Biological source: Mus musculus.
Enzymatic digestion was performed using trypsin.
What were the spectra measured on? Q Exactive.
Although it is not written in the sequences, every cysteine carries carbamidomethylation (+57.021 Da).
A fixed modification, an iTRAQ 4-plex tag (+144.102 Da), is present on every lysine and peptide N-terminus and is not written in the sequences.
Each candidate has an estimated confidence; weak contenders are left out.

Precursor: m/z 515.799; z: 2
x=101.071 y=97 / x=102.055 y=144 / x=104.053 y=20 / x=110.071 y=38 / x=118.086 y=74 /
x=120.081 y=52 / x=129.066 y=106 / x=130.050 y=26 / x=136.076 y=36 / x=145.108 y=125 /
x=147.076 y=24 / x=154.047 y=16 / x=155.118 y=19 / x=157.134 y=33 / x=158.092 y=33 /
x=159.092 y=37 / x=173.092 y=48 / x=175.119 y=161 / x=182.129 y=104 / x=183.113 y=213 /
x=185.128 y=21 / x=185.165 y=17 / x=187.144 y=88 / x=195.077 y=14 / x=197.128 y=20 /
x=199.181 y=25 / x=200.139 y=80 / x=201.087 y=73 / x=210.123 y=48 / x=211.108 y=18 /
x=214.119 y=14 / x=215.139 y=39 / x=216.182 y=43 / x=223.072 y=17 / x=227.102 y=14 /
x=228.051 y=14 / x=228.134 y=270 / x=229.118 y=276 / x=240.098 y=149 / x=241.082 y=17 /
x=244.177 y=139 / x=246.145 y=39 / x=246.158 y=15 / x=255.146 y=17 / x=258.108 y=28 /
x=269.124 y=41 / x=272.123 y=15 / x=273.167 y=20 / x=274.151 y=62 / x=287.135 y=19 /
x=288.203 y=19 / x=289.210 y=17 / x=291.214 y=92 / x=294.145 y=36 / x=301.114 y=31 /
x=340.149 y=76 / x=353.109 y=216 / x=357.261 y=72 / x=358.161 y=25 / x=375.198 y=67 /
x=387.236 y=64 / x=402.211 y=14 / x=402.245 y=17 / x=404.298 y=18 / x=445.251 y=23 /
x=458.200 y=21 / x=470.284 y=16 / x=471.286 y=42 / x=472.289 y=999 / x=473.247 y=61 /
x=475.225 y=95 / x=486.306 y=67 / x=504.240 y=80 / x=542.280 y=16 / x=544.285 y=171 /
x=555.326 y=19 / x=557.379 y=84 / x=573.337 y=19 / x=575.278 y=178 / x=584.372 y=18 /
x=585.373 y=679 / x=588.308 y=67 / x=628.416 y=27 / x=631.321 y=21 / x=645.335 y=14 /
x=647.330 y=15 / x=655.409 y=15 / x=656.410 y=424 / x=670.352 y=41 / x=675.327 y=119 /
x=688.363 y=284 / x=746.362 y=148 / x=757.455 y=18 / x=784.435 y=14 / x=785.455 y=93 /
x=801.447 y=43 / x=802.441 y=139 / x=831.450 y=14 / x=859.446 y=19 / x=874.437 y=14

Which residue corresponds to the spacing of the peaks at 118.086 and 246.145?
Difference 128.059, in line with glutamine (Q) (residue mass 128.059).

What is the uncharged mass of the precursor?
The m/z less the proton mass (1.00728), all multiplied by 2, is 1029.583 Da.

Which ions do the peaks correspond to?
118.09,y1 +V
246.15,y2 +Q
244.18,b1 +V
357.26,b2 +L
472.29,b3 +D
585.37,b4 +L
656.41,b5 +A
785.46,b6 +E
228.13,y2-H2O
229.12,y2-NH3
358.16,y3-NH3
542.28,y5-NH3
216.18,a1
557.38,a4
628.42,a5
757.46,a6
101.07,Imm-Q
102.06,Imm-E
145.11,cleaved tag

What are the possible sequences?
VLDLAEQV
How sure: 99%
Other contenders: none close

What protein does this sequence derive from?
Splicing factor 45 (Rbm17, Q8JZX4), residues 398 to 405.